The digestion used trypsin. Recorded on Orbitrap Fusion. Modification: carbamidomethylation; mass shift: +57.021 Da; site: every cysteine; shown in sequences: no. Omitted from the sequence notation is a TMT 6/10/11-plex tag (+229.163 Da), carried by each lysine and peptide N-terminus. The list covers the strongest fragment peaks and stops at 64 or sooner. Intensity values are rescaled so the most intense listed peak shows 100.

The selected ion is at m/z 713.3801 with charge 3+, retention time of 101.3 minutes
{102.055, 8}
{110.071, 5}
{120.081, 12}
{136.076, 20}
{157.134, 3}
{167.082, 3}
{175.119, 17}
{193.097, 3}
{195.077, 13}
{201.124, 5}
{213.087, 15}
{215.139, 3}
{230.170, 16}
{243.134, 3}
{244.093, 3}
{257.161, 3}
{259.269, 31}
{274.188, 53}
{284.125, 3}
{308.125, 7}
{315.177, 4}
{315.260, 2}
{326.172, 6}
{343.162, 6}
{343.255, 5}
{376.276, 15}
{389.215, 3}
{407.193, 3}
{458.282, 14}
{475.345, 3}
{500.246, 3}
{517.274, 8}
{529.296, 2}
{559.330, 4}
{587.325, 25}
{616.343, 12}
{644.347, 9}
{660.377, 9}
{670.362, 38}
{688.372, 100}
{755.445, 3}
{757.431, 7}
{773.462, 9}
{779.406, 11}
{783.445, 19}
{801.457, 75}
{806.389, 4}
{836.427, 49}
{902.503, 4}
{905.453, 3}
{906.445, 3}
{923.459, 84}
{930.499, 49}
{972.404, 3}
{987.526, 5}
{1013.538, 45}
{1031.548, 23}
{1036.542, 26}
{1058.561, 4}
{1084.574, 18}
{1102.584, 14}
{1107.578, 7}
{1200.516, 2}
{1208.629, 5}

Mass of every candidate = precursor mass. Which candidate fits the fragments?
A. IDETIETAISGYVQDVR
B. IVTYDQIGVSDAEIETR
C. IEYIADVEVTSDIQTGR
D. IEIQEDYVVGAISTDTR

The answer is A. b and y ions matched in the spectrum: 19 for A, 2 for B, 2 for C and 2 for D.

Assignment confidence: 0.99
Fragment annotation: y1 = 175.119, y2 = 274.188, y3 = 389.215, y4 = 517.274, y5 = 616.343, y6 = 779.406, y7 = 836.427, y8 = 923.459, y9 = 1036.542, y10 = 1107.578, y11 = 1208.629, b1 = 343.255, b2 = 458.282, b3 = 587.325, b4 = 688.372, b5 = 801.457, b6 = 930.499, b7 = 1031.548, b8 = 1102.584, y2-NH3 = 257.161, y4-NH3 = 500.246, y8-H2O = 905.453, b4-H2O = 670.362, b5-H2O = 783.445, b7-H2O = 1013.538, b8-H2O = 1084.574, a1 = 315.260, a3 = 559.330, a4 = 660.377, a5 = 773.462, a6 = 902.503, IS internal = 201.124, TI internal = 215.139, IE internal = 243.134, QD internal = 244.093, SGY internal = 308.125, VQD internal = 343.162, SGYV internal = 407.193, Imm-E = 102.055, Imm-Y = 136.076, cleaved tag = 230.170